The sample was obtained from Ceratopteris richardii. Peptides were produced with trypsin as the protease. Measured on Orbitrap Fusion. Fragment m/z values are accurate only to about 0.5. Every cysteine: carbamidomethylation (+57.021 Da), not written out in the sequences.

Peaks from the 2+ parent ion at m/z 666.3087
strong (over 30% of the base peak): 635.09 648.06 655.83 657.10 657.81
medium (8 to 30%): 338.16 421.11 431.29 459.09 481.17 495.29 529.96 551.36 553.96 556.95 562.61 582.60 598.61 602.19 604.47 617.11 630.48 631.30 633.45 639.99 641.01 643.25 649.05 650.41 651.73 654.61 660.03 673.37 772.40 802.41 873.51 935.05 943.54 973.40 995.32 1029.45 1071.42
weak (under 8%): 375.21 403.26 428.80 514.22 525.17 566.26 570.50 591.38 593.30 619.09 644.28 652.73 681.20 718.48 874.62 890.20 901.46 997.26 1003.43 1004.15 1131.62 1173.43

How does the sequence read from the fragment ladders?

A neutral mass of 1330.603 Da follows from the precursor at m/z 666.3087 with charge 2+.

Take water plus a proton (19.018) as the start and read the y series from the C-terminus:
y? 431.29: +412.27 = residues not identified by this step
y? 673.37: +242.08 = a gap that may be E + L/I, or K/Q + N (this step gives no order)
y? 802.41: +129.04 = E
y? 873.51: +71.10 = A
y? 1131.62: +258.11 = possibly E + E
Step from the last y ion to MH+: 199.99 = a gap that may be A + E, or L/I + S, or T + V (this step gives no order)

The b-ion series, read from the N-terminus, with a start of 1.007 (one proton):
b? 459.09: +458.08 = residues not identified by this step
b? 772.40: +313.31 = residues not identified by this step
b? 901.46: +129.06 = E
b? 1029.45: +127.99 = K/Q
Subtract the last b ion from the whole peptide (MH+, less water): 284.15 = a gap that may be F + H, or H + M(+15.99), or K/Q + R (this step gives no order)

The complement of y 673.37 lies 113.15 from b 772.40: L/I

Putting the steps together: [199.99 Da][258.11 Da]AELE(K/Q)[284.15 Da]. This is not a full sequence. L = Leu or Ile.

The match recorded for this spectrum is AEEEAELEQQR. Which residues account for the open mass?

The gap of 199.99 is AE, calculated 200.080.
The gap of 258.11 is EE, calculated 258.085.
The gap of 284.15 is QR, calculated 284.160.
The peptide's calculated mass is 1330.600 Da.

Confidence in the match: almost certain
Assignments: y3 431.29, b4 459.09, y9(2+) 566.26, precursor-18(2+) 657.10, y5 673.37, b7 772.40, y6 802.41, y7 873.51, y7+i 874.62, b8 901.46, b9 1029.45, y9 1131.62